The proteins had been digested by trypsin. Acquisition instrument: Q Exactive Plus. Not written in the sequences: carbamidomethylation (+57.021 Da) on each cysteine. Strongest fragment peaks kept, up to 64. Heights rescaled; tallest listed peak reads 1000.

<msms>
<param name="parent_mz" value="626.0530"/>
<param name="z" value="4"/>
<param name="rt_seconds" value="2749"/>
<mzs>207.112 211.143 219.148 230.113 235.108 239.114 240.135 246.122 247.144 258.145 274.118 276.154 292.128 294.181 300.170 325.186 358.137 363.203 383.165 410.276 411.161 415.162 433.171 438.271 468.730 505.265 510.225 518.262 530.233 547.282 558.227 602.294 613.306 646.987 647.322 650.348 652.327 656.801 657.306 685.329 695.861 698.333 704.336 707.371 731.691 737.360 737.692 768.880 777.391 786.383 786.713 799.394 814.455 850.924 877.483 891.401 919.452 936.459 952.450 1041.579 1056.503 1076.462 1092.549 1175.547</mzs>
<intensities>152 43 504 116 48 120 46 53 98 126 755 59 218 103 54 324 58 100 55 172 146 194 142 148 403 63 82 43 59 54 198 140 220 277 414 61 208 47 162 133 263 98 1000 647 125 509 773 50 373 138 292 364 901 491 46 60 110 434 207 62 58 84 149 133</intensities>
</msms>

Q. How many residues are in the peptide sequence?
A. 22 residues long.

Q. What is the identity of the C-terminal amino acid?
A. K, that is, lysine.

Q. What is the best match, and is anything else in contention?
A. GSFVGDTHFYGLQGVHFFTQEK [very high, 99%]

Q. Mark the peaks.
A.
y18+++: 704.336
y19+++ iso1: 737.692
b3-H2O: 274.118
y19+++: 737.360
int. FV-CO: 219.148
y14++: 850.924
y7: 936.459
y16+++ iso1: 647.322
y7++: 468.730
y13++: 777.391
y6: 799.394
y20+++ iso1: 786.713
y16+++: 646.987
y12++: 695.861
y15+++: 613.306
b3: 292.128
y5: 652.327
int. SF-CO: 207.112
y9: 1092.549
int. GDTH: 411.161
y10-NH3++: 602.294
y20+++: 786.383
y17+++: 685.329
y2-H2O: 258.145
int. TH: 239.114
int. TQ: 230.113
y15++: 919.452
int. FV: 247.144
y4: 505.265
y2: 276.154
y13-NH3++: 768.880
int. SF: 235.108
y8++: 518.262

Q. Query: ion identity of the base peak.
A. m/z 704.336 is labelled y18+++, which refers to the last 18 residues (GDTHFYGLQGVHFFTQEK), charge 3+.